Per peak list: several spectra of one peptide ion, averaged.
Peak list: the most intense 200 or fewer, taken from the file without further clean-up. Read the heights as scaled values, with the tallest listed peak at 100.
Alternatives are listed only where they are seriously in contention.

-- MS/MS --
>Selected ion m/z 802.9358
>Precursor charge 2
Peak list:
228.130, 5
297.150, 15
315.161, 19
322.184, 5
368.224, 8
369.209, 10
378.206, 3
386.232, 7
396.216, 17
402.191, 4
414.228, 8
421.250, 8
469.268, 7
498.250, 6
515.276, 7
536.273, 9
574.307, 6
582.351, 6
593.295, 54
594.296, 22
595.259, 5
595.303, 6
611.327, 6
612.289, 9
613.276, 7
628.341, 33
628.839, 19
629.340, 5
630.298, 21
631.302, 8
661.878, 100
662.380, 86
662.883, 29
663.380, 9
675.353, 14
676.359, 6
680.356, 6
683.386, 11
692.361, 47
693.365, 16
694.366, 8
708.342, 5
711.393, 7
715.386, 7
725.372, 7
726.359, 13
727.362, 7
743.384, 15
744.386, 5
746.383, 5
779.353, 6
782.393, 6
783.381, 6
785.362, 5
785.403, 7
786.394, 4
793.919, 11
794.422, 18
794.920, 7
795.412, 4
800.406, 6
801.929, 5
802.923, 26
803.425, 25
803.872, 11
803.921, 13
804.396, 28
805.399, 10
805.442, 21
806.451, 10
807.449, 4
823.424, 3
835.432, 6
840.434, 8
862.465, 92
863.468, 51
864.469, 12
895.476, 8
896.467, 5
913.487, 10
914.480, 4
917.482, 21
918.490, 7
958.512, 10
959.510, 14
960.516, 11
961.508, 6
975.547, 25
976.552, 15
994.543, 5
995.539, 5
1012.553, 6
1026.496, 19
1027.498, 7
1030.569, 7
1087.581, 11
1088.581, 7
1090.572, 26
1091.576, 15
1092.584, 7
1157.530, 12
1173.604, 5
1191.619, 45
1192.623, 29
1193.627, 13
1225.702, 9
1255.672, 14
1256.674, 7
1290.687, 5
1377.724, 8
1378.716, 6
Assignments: 322.18 y2, 421.25 y3, 536.27 y4, 593.30 y5, 692.36 y6, 805.44 y7, 862.47 y8, 975.55 y9, 1090.57 y10, 1191.62 y11, 1290.69 y12, 1377.72 y13, 746.38 y14++, 228.13 b2, 315.16 b3, 414.23 b4, 515.28 b5, 630.30 b6, 743.38 b7, 800.41 b8, 913.49 b9, 1012.55 b10, 958.51 y9-NH3, 1173.60 y11-H2O, 680.36 y13-H2O++, 297.15 b3-H2O, 396.22 b4-H2O, 498.25 b5-NH3, 612.29 b6-H2O, 613.28 b6-NH3, 725.37 b7-H2O, 726.36 b7-NH3, 782.39 b8-H2O, 783.38 b8-NH3, 895.48 b9-H2O, 896.47 b9-NH3, 994.54 b10-H2O, 995.54 b10-NH3, 386.23 a4, 715.39 a7, 793.92 precursor-H2O++, 794.42 precursor-NH3++, 802.92 precursor++, 402.19 internal-NSVT, 594.30 y5 iso1, 595.30 y5 iso2, 631.30 b6 iso1, 693.37 y6 iso1, 694.37 y6 iso2, 727.36 b7-NH3 iso1, 744.39 b7 iso1, 794.92 precursor-NH3++ iso1, 795.41 precursor-NH3++ iso2, 803.43 precursor++ iso1, 803.92 precursor++ iso2, 806.45 y7 iso1, 807.45 y7 iso2, 863.47 y8 iso1, 864.47 y8 iso2, 914.48 b9 iso1, 976.55 y9 iso1, 1091.58 y10 iso1, 1092.58 y10 iso2, 1192.62 y11 iso1, 1193.63 y11 iso2, 1378.72 y13 iso1
Shortlist:
- LNSVTDLGLVGDVFR | 0.99
Monoisotopic mass: 1603.8570 Da | Backbone bonds with an ion: 13 of 14 | Order taken from the database: F14-R15

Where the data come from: The sample material stems from Zea mays. Fragmentation: CID.